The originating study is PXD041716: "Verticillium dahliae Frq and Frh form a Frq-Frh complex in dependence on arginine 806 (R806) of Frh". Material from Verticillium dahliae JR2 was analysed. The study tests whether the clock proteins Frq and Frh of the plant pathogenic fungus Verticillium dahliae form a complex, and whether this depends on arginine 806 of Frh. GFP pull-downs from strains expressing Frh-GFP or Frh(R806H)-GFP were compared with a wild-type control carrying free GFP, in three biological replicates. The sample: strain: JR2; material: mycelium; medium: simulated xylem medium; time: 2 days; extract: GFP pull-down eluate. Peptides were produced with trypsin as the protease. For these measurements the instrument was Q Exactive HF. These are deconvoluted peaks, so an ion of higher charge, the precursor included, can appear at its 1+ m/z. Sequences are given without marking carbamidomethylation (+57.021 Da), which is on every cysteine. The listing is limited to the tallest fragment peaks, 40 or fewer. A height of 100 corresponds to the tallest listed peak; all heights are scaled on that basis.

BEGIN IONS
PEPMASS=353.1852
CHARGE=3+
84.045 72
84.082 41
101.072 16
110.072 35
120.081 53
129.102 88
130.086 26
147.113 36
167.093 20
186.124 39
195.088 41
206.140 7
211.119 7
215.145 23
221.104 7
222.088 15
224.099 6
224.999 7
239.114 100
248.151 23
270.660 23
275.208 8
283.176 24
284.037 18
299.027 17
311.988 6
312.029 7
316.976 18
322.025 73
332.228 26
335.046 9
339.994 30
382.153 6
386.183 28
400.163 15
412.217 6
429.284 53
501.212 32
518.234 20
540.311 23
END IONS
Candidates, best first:
1. THFDQPGKK	0.99
Calculated monoisotopic mass: 1056.5352 Da
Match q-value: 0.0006
Organism: Verticillium dahliae
Measured neutral mass: 1056.534 Da
Stretches of unproven order: T1-H2
Assigned peaks:
mz,ion
147.113,y1
275.208,y2
332.228,y3
429.284,y4
215.145,y4^2
239.114,b2
386.183,b3
501.212,b4
129.102,y1-H2O
130.086,y1-NH3
540.311,y5-NH3
270.660,y5-NH3^2
221.104,b2-H2O
211.119,a2
186.124,int GK
283.176,int PGK
400.163,int HFD
84.045,imm(Q-NH3)
84.082,imm(K-NH3)
101.072,imm(Q)
110.072,imm(H)
120.081,imm(F)